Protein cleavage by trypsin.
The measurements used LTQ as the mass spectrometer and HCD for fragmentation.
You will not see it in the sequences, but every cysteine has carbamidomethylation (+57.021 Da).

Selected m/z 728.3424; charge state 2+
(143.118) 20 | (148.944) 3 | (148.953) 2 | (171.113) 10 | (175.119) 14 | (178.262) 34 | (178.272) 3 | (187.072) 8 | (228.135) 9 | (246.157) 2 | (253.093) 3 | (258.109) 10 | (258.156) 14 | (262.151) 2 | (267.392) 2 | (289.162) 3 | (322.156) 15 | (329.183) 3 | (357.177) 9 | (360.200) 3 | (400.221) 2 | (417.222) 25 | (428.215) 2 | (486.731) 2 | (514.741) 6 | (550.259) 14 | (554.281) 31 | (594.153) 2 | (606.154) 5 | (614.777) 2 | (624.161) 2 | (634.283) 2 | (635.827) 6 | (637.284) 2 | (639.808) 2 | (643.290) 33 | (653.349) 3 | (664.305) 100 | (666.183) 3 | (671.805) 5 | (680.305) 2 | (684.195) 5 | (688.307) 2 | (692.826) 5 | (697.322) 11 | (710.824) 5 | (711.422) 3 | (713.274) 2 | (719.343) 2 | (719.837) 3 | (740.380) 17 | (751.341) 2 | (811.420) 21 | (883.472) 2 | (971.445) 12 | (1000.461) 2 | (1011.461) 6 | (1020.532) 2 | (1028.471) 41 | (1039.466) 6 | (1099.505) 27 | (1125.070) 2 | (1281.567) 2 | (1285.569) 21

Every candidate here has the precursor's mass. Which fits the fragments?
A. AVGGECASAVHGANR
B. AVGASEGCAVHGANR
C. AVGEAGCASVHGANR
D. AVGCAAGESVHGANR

The peptide is AVGEAGCASVHGANR (C). Tally of matched b and y ions: 15 for A, 14 for B, 23 for C and 15 for D.

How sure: 99%
Peak labels: 175.12 -> y1 +R; 289.16 -> y2 +N; 360.20 -> y3 +A; 417.22 -> y4 +G; 554.28 -> y5 +H; 653.35 -> y6 +V; 740.38 -> y7 +S; 811.42 -> y8 +A; 971.45 -> y9 +C; 1028.47 -> y10 +G; 514.74 -> y10++; 1099.51 -> y11 +A; 550.26 -> y11++; 614.78 -> y12++ +E; 1285.57 -> y13 +G; 643.29 -> y13++; 692.83 -> y14++ +V; 171.11 -> b2 +AV; 228.14 -> b3 +G; 357.18 -> b4 +E; 428.22 -> b5 +A; 1039.47 -> b11; 1281.57 -> b14 +GAN; 634.28 -> y13-H2O++; 143.12 -> a2; 329.18 -> a4; 400.22 -> a5; 719.34 -> precursor-H2O++; 719.84 -> precursor-NH3++; 187.07 -> int GE; 258.11 -> int GEA